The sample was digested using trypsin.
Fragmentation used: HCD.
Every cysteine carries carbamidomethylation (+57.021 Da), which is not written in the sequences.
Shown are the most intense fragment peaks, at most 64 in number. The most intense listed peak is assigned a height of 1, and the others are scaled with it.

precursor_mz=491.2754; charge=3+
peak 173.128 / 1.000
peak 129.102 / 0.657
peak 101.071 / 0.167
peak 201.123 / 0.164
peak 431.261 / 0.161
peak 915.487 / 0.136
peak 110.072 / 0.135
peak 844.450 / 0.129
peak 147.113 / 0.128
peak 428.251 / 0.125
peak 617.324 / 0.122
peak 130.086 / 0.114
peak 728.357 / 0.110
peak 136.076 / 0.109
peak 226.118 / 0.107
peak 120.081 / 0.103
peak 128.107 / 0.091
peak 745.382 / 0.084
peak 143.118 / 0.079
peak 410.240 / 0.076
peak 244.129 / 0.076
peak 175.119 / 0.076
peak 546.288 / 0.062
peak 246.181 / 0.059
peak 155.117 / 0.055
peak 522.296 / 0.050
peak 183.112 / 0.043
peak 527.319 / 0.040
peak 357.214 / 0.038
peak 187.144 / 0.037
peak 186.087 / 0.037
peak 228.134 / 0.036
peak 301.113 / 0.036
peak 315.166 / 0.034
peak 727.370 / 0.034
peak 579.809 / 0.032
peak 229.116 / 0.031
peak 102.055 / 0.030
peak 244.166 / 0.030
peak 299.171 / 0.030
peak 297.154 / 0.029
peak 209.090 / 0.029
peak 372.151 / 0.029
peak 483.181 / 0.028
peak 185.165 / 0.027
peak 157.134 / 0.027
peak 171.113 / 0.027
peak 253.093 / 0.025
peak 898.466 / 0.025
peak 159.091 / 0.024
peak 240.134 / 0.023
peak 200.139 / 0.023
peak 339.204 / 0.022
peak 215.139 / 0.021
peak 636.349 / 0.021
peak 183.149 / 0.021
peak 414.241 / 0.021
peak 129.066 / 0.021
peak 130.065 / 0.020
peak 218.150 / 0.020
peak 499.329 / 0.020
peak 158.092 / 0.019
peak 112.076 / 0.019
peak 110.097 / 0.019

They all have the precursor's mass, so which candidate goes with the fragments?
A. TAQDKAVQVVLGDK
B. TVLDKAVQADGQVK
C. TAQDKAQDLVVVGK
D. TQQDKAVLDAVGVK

B
Match counts for b and y ions: 1 for A, 13 for B, 1 for C and 2 for D.

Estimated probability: 99%
Marked peaks: 101.07 = Q immonium; 129.10 = y1-H2O+; 130.09 = y1-NH3+; 143.12 = internal AV-CO; 147.11 = y1+; 158.09 = internal GQ-CO; 171.11 = internal AV; 173.13 = a2+; 183.11 = b2-H2O+; 186.09 = internal GQ; 200.14 = internal KA; 201.12 = b2+; 228.13 = internal VQ; 229.12 = internal LD; 244.13 = internal DK; 246.18 = y2+; 299.17 = internal AVQ; 301.11 = internal DGQ; 315.17 = internal DKA; 357.21 = y3-NH3+; 372.15 = internal QADG; 428.25 = b8++; 431.26 = y4+; 522.30 = y10++; 546.29 = y5+; 579.81 = y11++; 617.32 = y6+; 636.35 = y12++; 727.37 = y7-H2O+; 728.36 = y7-NH3+; 745.38 = y7+; 844.45 = y8+; 898.47 = y9-NH3+; 915.49 = y9+